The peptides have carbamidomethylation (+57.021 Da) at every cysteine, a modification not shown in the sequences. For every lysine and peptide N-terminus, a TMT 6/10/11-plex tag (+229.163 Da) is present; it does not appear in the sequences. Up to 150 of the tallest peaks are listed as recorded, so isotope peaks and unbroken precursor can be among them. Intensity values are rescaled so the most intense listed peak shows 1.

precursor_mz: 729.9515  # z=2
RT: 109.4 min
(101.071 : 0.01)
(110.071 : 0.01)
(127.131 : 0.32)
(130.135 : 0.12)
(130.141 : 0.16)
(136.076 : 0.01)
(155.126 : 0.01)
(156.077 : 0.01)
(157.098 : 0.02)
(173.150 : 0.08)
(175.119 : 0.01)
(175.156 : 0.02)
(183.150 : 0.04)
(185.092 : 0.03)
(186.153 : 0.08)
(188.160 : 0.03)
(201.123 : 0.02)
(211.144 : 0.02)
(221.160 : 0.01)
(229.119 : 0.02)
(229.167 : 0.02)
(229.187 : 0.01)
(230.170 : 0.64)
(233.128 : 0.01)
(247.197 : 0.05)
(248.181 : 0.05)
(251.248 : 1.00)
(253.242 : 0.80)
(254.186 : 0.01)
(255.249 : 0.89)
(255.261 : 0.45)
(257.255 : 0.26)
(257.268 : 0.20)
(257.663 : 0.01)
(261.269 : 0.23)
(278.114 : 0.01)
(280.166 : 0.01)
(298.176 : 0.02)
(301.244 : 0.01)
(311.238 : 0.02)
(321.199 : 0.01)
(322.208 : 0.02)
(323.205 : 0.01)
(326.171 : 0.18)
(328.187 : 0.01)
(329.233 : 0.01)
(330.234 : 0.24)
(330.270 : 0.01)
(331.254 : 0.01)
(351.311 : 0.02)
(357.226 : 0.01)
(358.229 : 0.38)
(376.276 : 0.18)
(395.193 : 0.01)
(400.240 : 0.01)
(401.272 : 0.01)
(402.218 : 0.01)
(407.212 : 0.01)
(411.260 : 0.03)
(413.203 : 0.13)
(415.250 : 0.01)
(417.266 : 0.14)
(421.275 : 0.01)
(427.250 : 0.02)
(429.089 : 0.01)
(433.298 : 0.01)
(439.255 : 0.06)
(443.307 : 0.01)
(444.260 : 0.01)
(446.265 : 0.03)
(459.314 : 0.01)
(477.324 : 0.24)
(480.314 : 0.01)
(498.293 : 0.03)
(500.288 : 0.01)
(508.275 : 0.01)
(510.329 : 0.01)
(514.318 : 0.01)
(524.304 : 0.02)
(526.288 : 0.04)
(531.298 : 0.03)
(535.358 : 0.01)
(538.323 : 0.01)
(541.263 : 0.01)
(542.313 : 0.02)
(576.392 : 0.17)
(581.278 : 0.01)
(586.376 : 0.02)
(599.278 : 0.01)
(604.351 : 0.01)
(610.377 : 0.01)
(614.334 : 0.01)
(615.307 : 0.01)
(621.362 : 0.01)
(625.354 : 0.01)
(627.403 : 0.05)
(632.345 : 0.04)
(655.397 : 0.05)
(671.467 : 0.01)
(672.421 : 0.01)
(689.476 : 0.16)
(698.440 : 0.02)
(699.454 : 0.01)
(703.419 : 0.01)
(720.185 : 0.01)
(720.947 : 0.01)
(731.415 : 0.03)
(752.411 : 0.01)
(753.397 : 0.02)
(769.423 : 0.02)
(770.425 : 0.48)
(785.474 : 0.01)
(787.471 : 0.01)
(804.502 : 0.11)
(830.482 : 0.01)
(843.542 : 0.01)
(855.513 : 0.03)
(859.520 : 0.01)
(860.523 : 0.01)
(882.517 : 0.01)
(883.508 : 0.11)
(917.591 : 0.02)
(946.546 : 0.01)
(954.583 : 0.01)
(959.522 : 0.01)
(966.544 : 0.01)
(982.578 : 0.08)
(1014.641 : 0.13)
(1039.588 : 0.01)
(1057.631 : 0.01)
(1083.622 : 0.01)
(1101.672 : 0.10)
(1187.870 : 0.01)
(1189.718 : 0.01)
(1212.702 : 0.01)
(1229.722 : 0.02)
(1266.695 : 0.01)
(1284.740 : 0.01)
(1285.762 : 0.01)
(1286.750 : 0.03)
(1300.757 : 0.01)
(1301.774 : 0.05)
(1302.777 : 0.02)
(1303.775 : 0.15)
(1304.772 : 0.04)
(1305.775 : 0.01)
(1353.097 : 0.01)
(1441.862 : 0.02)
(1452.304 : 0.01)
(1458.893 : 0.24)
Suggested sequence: QSPIDIVTK
Posterior probability: 99%
Modifications: only the fixed ones; Molecular formula: C60[13C]8H117N13[15N]2O19; Calculated monoisotopic mass: 1457.8859 Da; Bonds covered: 8 of 8; Source protein: Carbonic anhydrase (A0A3Q2EHU9); Protein positions: 28-36
Interpreted peaks: 101.071 [Q immonium], 127.131 [reporter], 130.135 [reporter], 130.141 [reporter], 230.170 [tag ion], 280.166 [SPI-H2O internal], 298.176 [SPI internal], 326.171 [PID internal], 328.187 [DIV internal], 330.234 [a1+], 358.229 [b1+], 376.276 [y1+], 413.203 [SPID internal], 417.266 [a2+], 427.250 [b2-H2O+], 439.255 [PIDI internal], 459.314 [y2-H2O+], 477.324 [y2+], 514.318 [a3+], 524.304 [b3-H2O+], 538.323 [PIDIV internal], 542.313 [b3+], 576.392 [y3+], 627.403 [a4+], 655.397 [b4+], 671.467 [y4-H2O+], 689.476 [y4+], 720.947 [parent-H2O++], 752.411 [b5-H2O+], 753.397 [b5-NH3+], 770.425 [b5+], 787.471 [y5-NH3+], 804.502 [y5+], 855.513 [a6+], 883.508 [b6+], 917.591 [y6+], 954.583 [a7+], 982.578 [b7+], 1014.641 [y7+], 1083.622 [b8+], 1101.672 [y8+], 1458.893 [parent+]

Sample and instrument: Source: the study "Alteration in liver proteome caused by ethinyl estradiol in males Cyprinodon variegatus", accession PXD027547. Material from Cyprinodon variegatus was analysed. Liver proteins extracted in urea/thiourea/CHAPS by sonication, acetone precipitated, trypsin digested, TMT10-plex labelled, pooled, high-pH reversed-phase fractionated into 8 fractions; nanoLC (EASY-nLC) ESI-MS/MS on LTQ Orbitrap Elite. Conditions of this sample: run type: fraction series; material: liver; sex: male; TMT mix: 5 ethinyl estradiol 100 ng/L pools and 5 solvent control (DMSO) pools; time: 7 days exposure. enzyme=trypsin. MS/MS acquired on LTQ Orbitrap Elite.